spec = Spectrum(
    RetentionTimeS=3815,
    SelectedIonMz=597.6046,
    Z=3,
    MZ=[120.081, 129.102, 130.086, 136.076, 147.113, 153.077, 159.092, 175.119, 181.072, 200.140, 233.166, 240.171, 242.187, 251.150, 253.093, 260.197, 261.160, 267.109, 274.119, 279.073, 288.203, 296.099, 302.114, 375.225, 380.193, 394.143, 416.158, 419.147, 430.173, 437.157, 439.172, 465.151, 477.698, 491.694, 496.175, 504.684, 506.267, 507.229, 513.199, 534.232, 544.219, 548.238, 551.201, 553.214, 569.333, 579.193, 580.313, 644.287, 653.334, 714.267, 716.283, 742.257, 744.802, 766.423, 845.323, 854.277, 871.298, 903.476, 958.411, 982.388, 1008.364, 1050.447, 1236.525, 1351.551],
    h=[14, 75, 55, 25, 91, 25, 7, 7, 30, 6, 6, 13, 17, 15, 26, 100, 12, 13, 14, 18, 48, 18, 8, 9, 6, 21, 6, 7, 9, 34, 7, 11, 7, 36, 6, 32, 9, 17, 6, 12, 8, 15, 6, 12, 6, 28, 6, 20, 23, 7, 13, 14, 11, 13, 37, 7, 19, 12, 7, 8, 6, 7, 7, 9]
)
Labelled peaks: 147.113 y1 +K | 260.197 y2 +I | 375.225 y3 +D | 506.267 y4 +M | 653.334 y5 +F | 766.423 y6 +L | 903.476 y7 +H | 181.072 b1 +[Carbamyl]-H | 296.099 b2 +D | 513.199 b7^2 | 129.102 y1-H2O | 130.086 y1-NH3 | 242.187 y2-H2O | 579.193 b4-NH3 | 742.257 b5-NH3 | 871.298 b6-NH3 | 1008.364 b7-NH3 | 504.684 b7-NH3^2 | 153.077 a1 | 233.166 int LF-CO | 251.150 int HL | 261.160 int LF | 267.109 int EH | 274.119 int DW-CO | 302.114 int DW | 380.193 int EHL | 394.143 int FMD | 416.158 int DWN | 430.173 int YEH | 507.229 int LFMD | 544.219 int NYEH | 120.081 F immonium | 136.076 Y immonium | 159.092 W immonium
Possible identities: {"[Carbamyl]-HDWNYEHLFMDIK": "very strong, 99%"}
Mods: carbamylation on the N-terminus
Formula: C82H111N21O23S
Calculated monoisotopic mass: 1789.7882 Da
Explained intensity: 65%
From protein: E3 ubiquitin-protein ligase RNF213 (RNF213, Q63HN8)
Taxon: Homo sapiens
Order taken from the database: W3-E6

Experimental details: Sample species: Homo sapiens. Proteins were proteolysed with trypsin. Fragmentation mode: HCD.